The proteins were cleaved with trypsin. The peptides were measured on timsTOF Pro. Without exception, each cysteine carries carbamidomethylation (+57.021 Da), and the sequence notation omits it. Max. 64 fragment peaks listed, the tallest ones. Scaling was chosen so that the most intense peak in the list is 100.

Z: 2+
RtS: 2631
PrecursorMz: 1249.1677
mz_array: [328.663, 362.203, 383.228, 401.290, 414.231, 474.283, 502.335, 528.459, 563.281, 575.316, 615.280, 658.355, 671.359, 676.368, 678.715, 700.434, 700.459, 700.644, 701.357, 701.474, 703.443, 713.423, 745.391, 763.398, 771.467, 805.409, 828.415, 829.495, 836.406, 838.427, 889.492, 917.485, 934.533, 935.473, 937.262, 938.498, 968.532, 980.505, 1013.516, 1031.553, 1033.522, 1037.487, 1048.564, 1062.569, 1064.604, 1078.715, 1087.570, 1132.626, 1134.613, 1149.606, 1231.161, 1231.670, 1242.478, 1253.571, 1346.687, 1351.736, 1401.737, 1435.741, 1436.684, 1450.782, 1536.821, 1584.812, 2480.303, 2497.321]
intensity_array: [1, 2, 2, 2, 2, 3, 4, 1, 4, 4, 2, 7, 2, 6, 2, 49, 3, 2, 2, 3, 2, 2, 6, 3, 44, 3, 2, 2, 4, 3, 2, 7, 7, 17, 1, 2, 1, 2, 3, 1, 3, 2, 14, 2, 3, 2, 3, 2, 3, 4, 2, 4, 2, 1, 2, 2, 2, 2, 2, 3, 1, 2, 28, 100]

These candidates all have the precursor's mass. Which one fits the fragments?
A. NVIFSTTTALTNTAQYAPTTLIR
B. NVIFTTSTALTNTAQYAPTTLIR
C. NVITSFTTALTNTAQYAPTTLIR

Candidate B, NVIFTTSTALTNTAQYAPTTLIR. The number of matched b and y ions is 10 for A, 12 for B and 10 for C.

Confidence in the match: confident, 99%
Ion assignments: y(3) (401.29), y(4) (502.34), b(5) (575.32), b(6)-H2O (658.36), b(6) (676.37), y(6) (700.43), b(7)-H2O (745.39), b(7) (763.40), y(7) (771.47), b(9)-H2O (917.49), y(8) (934.53), b(9) (935.47), b(10)-NH3 (1031.55), b(10) (1048.56), b(11) (1149.61), b(13)-H2O (1346.69), b(14) (1435.74), precursor (2497.32)